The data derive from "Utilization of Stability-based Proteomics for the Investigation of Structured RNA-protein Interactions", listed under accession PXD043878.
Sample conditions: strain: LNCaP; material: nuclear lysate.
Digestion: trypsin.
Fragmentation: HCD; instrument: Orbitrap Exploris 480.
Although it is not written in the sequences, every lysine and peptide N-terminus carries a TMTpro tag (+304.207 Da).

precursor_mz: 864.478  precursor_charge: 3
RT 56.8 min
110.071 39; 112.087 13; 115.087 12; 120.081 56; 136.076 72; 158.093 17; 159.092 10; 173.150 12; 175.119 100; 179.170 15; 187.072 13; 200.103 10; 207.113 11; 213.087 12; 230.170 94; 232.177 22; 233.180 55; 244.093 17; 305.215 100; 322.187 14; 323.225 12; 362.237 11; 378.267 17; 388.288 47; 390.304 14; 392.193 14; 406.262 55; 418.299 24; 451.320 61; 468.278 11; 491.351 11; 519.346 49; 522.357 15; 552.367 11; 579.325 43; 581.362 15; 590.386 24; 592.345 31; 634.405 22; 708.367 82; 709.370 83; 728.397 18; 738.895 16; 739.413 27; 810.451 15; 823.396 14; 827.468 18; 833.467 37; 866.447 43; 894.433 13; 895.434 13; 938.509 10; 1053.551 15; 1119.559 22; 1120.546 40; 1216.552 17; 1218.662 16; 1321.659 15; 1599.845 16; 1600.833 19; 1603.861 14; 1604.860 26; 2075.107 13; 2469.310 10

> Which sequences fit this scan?
TIAQDYGVLKADEGISFR, probability 0.99

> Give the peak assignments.
ion	m/z
y_1	175.119
y_2	322.187
y_5	579.325
y_6	708.367
y_7	823.396
y_8	894.433
b_1	406.262
b_2	519.346
b_3	590.386
b_5	833.467
b_7	1053.551
y_1-NH3	158.093
y_3-NH3	392.193
a_1	378.267
a_2	491.351
immonium R-NH3	112.087
immonium F	120.081
immonium Y	136.076
cleaved tag	305.215
y_8 isotope	895.434

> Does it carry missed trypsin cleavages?
1 (after K10).